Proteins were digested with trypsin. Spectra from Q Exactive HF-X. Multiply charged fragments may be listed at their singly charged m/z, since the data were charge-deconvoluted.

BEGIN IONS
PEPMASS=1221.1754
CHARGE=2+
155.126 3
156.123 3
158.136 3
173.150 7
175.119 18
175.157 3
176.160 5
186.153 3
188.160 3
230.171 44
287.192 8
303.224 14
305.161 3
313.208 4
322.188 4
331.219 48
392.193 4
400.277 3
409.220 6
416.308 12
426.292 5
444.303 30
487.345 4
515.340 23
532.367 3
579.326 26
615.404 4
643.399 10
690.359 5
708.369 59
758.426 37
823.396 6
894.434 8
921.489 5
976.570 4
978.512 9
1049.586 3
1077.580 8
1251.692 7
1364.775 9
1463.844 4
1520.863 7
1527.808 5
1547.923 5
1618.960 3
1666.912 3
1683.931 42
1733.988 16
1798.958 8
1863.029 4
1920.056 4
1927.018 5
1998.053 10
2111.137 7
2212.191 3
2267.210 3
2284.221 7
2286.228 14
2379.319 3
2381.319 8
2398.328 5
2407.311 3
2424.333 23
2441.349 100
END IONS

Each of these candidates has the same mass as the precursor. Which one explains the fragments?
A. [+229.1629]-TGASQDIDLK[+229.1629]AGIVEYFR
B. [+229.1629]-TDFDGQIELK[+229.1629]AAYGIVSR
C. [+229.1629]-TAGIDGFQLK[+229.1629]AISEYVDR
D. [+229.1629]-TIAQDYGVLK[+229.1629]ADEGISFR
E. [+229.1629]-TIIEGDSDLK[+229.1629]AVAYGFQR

D ([+229.1629]-TIAQDYGVLK[+229.1629]ADEGISFR).

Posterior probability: 0.99
Peak labels: y(1) = 175.119 | intact tag = 230.171 | a(1) = 303.224 | y(2)-NH3 = 305.161 | y(2) = 322.188 | b(1) = 331.219 | y(3)-NH3 = 392.193 | y(3) = 409.220 | a(2) = 416.308 | b(2)-H2O = 426.292 | b(2) = 444.303 | a(3) = 487.345 | b(3) = 515.340 | y(5) = 579.326 | a(4) = 615.404 | b(4) = 643.399 | y(6)-H2O = 690.359 | y(6) = 708.369 | b(5) = 758.426 | y(7) = 823.396 | y(8) = 894.434 | b(6) = 921.489 | b(7) = 978.512 | a(8) = 1049.586 | b(8) = 1077.580 | y(9) = 1251.692 | y(10) = 1364.775 | y(11) = 1463.844 | y(12) = 1520.863 | b(10) = 1547.923 | b(11) = 1618.960 | y(13)-NH3 = 1666.912 | y(13) = 1683.931 | b(12) = 1733.988 | y(14) = 1798.958 | b(13) = 1863.029 | b(14) = 1920.056 | y(15) = 1927.018 | y(16) = 1998.053 | y(17) = 2111.137 | parent = 2441.349